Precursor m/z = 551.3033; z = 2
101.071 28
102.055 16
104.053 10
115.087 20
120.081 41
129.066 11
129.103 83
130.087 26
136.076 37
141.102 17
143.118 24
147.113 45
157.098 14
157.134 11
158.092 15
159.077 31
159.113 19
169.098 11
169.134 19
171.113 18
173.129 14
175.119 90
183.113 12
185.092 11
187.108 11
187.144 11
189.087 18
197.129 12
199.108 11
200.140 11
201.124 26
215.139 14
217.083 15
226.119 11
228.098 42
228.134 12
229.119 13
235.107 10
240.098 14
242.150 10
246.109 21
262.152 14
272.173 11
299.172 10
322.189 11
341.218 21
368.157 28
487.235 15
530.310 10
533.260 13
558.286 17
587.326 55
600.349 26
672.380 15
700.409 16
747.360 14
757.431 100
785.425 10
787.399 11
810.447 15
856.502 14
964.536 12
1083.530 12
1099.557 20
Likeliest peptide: TGSVGIGNLQR
Confidence: 0.99
Molecular formula: C45H80N16O16
Calculated monoisotopic mass: 1100.5938 Da
Intensity explained: 32%
Backbone bonds with an ion: 7 of 10
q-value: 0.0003
From protein: Plakophilin-4 (PKP4, Q99569)
Residues: 445-455
Organism: Homo sapiens
Order taken from the database: T1-G2, N8-Q10
Interpreted peaks: 101.07 -> immonium Q; 158.09 -> y(1)-17; 159.08 -> b(2); 175.12 -> y(1); 228.10 -> b(3)-18; 228.13 -> int GIG; 246.11 -> b(3); 530.31 -> y(4); 587.33 -> y(5); 700.41 -> y(6); 757.43 -> y(7); 856.50 -> y(8)

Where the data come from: The biological source of the sample is Homo sapiens. Sample details: strain: HCT116 RAD21-mAID-mClover OsTIR1; material: chromatin-bound protein immunoprecipitate. The enzyme used for digestion was trypsin. The experiment used Q Exactive as its mass spectrometer. Fragment peaks have been charge-reduced to 1+ wherever their charge could be determined.